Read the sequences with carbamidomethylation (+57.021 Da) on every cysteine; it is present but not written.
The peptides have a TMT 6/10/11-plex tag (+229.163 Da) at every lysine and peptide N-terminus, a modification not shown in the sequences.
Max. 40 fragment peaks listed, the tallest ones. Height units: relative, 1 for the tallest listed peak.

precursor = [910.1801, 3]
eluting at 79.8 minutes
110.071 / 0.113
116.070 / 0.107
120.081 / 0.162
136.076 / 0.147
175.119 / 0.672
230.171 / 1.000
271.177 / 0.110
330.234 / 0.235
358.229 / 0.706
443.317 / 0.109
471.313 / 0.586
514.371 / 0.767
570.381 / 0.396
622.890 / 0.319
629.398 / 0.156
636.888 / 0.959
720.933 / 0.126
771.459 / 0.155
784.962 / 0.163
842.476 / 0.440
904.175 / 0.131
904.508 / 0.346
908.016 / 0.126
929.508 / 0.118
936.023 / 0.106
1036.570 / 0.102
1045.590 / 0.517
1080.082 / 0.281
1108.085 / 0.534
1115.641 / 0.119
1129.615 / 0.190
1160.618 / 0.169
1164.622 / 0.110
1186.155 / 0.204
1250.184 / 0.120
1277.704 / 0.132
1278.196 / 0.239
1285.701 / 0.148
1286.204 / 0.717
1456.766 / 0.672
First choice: QLVSNSGKPAQDSSIEDLILR
Probability correct: 99%
Mods: only the fixed ones
Error: +0.4 ppm
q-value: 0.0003
Species: Synechococcus elongatus
Observed mass: 2727.518 Da
Peak identities: {"175.12": "y(1) +R", "514.37": "y(4) +LIL", "629.40": "y(5) +D", "1045.59": "y(9)", "1160.62": "y(10) +D", "1456.77": "y(13) +PAQ", "936.02": "y(15)++ +GK", "1036.57": "y(17)++ +NS", "1080.08": "y(18)++ +S", "1129.62": "y(19)++ +V", "1186.16": "y(20)++ +L", "358.23": "b(1) +Q", "471.31": "b(2) +L", "570.38": "b(3) +V", "771.46": "b(5) +SN", "636.89": "b(8)++ +SGK", "720.93": "b(10)++ +PA", "784.96": "b(11)++ +Q", "842.48": "b(12)++ +D", "929.51": "b(14)++ +SS", "1108.09": "b(17)++ +IED", "1164.62": "b(18)++ +L", "1277.70": "b(20)++ +IL", "271.18": "y(2)-NH3", "330.23": "a(1)", "443.32": "a(2)", "904.18": "p-H2O+++", "904.51": "p-NH3+++", "230.17": "cleaved tag", "1278.20": "b(20)++ M+1"}

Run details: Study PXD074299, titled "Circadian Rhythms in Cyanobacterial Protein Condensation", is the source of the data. Source species: Synechococcus elongatus PCC 7942 = FACHB-805. The study asks how the circadian clock controls glycogen metabolism in the cyanobacterium Synechococcus elongatus PCC 7942, focusing on rhythmic condensation of glycogen synthase GlgA. Cells collected at dawn and dusk were separated into insoluble pellet and soluble supernatant fractions, and their proteomes were compared by TMT-labelled quantitative proteomics. The digesting enzyme was trypsin. Recorded with HCD fragmentation (instrument: Orbitrap Fusion Lumos).